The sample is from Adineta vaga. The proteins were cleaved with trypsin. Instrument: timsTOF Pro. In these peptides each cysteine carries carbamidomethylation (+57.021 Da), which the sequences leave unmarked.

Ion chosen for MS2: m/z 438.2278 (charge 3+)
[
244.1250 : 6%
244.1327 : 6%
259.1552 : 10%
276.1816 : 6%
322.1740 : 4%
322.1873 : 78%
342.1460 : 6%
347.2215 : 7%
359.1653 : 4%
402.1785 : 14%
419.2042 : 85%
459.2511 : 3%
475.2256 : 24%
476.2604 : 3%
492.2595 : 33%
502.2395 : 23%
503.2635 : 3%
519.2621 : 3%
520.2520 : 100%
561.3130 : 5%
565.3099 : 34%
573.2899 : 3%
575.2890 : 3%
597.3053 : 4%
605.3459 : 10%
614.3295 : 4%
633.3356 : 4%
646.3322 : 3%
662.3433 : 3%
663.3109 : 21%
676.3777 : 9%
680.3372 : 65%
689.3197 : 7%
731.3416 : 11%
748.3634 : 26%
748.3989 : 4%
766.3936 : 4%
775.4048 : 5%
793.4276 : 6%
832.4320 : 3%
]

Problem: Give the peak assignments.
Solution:
  322.1873 y2 +FR
  565.3099 y4 +KD
  680.3372 y5 +D
  793.4276 y6 +I
  419.2042 b3 +RFD
  520.2520 b4 +T
  633.3356 b5 +I
  748.3634 b6 +D
  663.3109 y5-NH3
  775.4048 y6-H2O
  402.1785 b3-NH3
  502.2395 b4-H2O
  731.3416 b6-NH3
  276.1816 a2
  492.2595 a4

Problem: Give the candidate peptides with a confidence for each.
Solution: RFDTIDKDFR
Match confidence: secure, 99%

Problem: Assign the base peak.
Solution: The identity of the m/z 520.2520 peak is b4: the first 4 residues (RFDT), charge 1+.